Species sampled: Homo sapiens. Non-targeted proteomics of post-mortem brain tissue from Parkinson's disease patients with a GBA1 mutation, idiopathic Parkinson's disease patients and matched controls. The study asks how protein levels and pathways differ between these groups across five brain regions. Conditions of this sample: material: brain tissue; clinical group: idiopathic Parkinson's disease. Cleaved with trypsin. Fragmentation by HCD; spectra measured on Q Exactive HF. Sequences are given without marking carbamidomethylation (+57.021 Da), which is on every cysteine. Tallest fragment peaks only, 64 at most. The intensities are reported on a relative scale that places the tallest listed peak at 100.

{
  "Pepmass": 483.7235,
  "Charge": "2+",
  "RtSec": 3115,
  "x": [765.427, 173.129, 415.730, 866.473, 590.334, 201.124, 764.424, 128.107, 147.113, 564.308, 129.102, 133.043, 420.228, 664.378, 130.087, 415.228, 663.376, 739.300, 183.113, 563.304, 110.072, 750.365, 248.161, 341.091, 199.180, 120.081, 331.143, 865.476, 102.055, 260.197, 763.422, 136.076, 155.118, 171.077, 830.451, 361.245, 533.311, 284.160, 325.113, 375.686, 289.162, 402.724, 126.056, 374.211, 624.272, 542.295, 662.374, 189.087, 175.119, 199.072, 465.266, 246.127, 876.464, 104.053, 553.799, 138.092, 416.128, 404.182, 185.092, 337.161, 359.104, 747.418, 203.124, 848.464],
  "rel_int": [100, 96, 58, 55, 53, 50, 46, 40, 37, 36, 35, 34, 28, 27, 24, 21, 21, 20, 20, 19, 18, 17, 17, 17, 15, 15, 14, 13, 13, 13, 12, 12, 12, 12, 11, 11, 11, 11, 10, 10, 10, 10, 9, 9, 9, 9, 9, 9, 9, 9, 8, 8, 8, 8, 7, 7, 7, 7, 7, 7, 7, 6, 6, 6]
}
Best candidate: ESCGLCLK
ID confidence: 99%
PTMs: only the fixed ones
Monoisotopic mass: 965.4310 Da
Error: +1.5 ppm
Intensity explained: 24%
Measured neutral mass: 965.432 Da
Assigned peaks: 102.055 a1, 129.102 y1-H2O, 130.087 y1-NH3, 133.043 C(cam) immonium, 147.113 y1, 189.087 a2, 199.072 b2-H2O, 260.197 y2, 359.104 b3-H2O, 375.686 y6++, 416.128 b4-H2O, 420.228 y3, 533.311 y4, 590.334 y5, 750.365 y6
Likely also present: VTTVSDLTK [z=2] - 201.124 b2, 248.161 y2, 361.245 y3, 563.304 y5, 662.374 y6, 763.422 y7